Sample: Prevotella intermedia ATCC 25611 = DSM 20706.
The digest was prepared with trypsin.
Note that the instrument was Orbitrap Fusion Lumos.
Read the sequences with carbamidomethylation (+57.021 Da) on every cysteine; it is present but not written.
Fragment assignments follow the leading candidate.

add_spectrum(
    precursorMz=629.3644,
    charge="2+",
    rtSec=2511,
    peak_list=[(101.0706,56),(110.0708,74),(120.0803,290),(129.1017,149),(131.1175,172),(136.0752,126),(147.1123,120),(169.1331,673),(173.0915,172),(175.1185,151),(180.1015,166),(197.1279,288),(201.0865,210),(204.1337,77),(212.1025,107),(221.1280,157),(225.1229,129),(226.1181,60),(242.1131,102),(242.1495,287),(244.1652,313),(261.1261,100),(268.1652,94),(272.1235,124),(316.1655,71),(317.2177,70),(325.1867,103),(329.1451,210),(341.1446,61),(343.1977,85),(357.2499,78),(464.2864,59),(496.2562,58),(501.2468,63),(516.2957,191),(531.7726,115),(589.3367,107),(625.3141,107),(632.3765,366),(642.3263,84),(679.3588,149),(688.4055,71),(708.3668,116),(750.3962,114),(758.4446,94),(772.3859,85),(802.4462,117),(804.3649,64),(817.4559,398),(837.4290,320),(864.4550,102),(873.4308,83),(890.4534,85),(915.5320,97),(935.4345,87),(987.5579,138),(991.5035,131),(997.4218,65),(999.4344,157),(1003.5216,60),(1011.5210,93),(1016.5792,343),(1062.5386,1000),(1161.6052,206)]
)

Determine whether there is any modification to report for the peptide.
No, there is none to report.

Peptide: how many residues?
11 residues.

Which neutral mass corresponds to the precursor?
1256.714 Da, found by subtracting 1.00728 from the m/z and multiplying the difference by 2.

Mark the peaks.
1016.5792 (y9), 244.1652 (y2), 242.1495 (b2), 129.1017 (y1-H2O), 225.1229 (b2-NH3), 147.1123 (y1), 802.4462 (y7), 589.3367 (y5), 325.1867 (b3-H2O), 915.5320 (y8), 343.1977 (b3), 357.2499 (y3), 688.4055 (y6), 101.0706 (immonium Q)

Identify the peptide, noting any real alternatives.
1. IQTLNVTMLPK [secure, 99%]

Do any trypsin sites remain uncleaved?
None present.

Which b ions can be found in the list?
b2 and b3.

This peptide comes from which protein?
Leucine rich repeat protein (PIOMA14_I_1926, A0A0T7AN74), residues 507 to 517 (not unique: other genes encoding it, 10).

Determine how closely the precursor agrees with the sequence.
The theoretical value, m/z 629.3654, yields a relative error of -1.6 ppm.